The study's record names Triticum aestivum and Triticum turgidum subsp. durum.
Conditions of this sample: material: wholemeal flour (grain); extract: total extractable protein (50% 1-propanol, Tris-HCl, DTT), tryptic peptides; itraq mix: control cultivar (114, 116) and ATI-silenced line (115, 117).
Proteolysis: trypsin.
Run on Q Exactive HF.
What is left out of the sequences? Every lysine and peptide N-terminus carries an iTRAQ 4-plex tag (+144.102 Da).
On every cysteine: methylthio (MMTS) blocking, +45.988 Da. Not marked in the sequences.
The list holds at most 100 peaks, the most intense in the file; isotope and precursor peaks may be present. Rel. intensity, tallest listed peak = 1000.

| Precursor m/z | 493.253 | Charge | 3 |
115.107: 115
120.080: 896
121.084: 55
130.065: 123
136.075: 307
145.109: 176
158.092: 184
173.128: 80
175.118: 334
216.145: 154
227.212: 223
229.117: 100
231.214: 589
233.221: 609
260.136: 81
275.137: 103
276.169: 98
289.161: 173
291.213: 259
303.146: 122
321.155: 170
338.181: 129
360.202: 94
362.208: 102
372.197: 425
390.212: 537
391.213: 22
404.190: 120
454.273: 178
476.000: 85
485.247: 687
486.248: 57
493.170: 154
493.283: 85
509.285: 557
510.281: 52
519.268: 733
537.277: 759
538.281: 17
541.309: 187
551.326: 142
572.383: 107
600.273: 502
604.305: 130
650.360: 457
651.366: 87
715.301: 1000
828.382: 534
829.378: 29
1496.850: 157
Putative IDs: {"ASSFLLDDFYR": "almost certain"}
Matched intensity: 69%
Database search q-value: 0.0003
Order not shown by the fragments: none
Peak labels:
115.11 reporter
120.08 imm(F)
121.08 imm(F) M+1
136.08 imm(Y)
145.11 cleaved tag
158.09 y1-17
175.12 y1
216.15 b1
229.12 internal LD
321.16 y2-17
338.18 y2
372.20 b3-18
390.21 b3
391.21 b3 M+1
485.25 y3
486.25 y3 M+1
509.29 a4
519.27 b4-18
537.28 b4
538.28 b4 M+1
600.27 y4
650.36 b5
651.37 b5 M+1
715.30 y5
828.38 y6
829.38 y6 M+1